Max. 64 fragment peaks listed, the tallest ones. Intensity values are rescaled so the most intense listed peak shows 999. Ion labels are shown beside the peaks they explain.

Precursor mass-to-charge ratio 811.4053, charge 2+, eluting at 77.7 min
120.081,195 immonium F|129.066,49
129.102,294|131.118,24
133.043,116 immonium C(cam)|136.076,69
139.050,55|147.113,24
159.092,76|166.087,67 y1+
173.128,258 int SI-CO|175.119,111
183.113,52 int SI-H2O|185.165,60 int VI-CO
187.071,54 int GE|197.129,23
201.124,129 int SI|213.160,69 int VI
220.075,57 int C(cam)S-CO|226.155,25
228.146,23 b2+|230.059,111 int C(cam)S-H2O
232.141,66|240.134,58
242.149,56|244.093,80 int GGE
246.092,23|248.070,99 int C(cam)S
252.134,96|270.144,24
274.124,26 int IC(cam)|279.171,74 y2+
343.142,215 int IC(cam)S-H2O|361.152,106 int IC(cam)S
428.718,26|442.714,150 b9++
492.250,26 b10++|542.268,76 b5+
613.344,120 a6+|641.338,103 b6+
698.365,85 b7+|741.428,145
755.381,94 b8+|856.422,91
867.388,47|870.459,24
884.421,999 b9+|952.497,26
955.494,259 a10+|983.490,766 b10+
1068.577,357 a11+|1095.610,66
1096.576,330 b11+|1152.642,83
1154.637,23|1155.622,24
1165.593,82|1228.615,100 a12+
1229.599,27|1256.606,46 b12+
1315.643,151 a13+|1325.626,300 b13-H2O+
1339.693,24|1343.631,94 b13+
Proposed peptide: AREANVGGEVIC(cam)SIF
Match confidence: secure, 99%
PTMs: carbamidomethylation on C12; Chemical formula: C69H112N20O23S; Mass error: +1.9 ppm; Intensity explained: 77%; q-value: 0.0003; Measured neutral mass: 1620.796 Da

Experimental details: The sample comes from Hyphomicrobium sp. MC8b. Sample conditions: strain: MC8b; material: cells; medium: mineral minimal medium; time: exponential phase; genome: PRJEB40967. Enzymatic digestion was performed using trypsin. Source instrument: Q Exactive HF.